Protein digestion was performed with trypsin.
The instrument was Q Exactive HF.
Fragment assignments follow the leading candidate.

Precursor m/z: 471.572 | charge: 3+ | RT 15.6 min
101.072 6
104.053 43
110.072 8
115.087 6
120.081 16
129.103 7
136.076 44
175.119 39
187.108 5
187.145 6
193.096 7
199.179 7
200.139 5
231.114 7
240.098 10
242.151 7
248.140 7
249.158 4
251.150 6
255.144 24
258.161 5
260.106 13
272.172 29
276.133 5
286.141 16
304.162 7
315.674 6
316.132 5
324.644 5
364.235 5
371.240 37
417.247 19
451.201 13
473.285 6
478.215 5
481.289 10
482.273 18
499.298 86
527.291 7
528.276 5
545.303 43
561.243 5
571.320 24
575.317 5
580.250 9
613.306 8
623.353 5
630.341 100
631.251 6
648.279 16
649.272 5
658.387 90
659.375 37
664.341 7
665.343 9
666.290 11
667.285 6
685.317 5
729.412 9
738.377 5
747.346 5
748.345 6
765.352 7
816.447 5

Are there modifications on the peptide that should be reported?
No reportable modification.

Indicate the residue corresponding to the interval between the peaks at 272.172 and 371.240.
The observed gap, 99.068, agrees with the residue mass of valine (V), 99.068.

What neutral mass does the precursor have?
(m/z − 1.00728) × 3 = 1411.694 Da.

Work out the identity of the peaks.
y1+ +R: 175.119
y2+ +P: 272.172
y3+ +V: 371.240
y4+ +Q: 499.298
y5+ +M: 630.341
y5++: 315.674
y6+ +V: 729.412
y7+ +S: 816.447
b2+ +QF: 276.133
y2-NH3+: 255.144
y4-H2O+: 481.289
y4-NH3+: 482.273
y5-NH3+: 613.306
b3-NH3+: 316.132
b4-H2O+: 478.215
b5-NH3+: 580.250
b6-H2O+: 666.290
b7-H2O+: 765.352
a1+: 101.072
a2+: 248.140
int(SV): 187.108
int(MQ): 260.106
imm(M): 104.053
imm(F): 120.081
imm(Y): 136.076

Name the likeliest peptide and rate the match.
QFGYTSVMQVPR
Confidence: 99%
Probably mixed in: DGILQLER (2+), giving b3+ 286.141, y2+ 304.162, y3+ 417.247, y4+ 545.303, y5+ 658.387